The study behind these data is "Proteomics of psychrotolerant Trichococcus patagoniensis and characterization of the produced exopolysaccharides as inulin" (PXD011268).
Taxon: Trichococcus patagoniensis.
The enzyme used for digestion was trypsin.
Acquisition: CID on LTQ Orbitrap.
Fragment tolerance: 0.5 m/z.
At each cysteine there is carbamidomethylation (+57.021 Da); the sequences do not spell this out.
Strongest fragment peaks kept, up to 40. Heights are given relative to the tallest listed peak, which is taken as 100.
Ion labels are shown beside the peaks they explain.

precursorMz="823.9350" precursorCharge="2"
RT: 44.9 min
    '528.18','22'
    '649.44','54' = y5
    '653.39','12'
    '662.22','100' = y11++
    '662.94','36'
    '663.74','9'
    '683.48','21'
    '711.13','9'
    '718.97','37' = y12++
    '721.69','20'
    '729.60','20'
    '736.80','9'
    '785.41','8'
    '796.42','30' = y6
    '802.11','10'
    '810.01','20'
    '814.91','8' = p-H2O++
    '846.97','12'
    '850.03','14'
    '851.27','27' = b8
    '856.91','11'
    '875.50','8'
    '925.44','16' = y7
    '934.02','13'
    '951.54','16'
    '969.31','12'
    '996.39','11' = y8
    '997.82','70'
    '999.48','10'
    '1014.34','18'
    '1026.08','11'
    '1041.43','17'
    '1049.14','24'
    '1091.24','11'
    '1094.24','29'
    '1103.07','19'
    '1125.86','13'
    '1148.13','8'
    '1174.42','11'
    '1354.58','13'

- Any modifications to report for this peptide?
  Yes, this peptide has cyclisation to pyroglutamate on the N-terminus.

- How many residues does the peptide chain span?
  A total of 14 residues.

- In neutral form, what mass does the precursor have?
  Mass (neutral) 1645.855 Da, computed as (m/z − 1.00728) × 2.

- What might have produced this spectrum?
  * [Gln->pyro-Glu]-QVIPTEAEFPYTIR, 0.99

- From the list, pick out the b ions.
  b8.

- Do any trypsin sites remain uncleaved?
  It has none.

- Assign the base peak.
  m/z 662.22 is labelled y11++, which refers to the last 11 residues (PTEAEFPYTIR), charge 2+.

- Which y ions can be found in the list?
  y5, y6, y7, y8, y11 and y12.